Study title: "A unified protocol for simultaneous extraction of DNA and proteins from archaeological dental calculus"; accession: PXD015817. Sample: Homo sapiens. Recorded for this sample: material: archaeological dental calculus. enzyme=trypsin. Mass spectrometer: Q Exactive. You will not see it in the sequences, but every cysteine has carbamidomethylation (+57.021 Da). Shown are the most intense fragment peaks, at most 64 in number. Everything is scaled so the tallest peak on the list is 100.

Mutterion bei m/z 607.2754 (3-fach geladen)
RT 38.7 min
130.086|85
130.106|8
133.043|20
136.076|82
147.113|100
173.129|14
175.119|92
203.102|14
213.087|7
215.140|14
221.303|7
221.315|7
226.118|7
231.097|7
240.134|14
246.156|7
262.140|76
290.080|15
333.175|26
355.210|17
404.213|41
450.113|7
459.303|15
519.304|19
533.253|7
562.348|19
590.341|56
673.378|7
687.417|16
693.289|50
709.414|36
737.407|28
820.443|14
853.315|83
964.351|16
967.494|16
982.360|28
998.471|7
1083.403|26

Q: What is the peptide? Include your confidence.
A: RYKAAFTECCQ[+0.9840]AADK
Confidence: 0.99
Next best: none

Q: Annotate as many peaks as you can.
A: y_1-NH3 = 130.086 | Imm-C(cam) = 133.043 | Imm-Y = 136.076 | y_1 = 147.113 | internal TE-CO = 203.102 | internal TE-H2O = 213.087 | internal TE = 231.097 | y_2 = 262.140 | internal EC = 290.080 | y_3 = 333.175 | y_4 = 404.213 | internal ECC = 450.113 | b_4 = 519.304 | y_5 = 533.253 | a_5 = 562.348 | b_5 = 590.341 | y_6 = 693.289 | a_6 = 709.414 | b_6 = 737.407 | b_7-H2O = 820.443 | y_7 = 853.315 | y_8-H2O = 964.351 | b_8 = 967.494 | y_8 = 982.360 | y_9 = 1083.403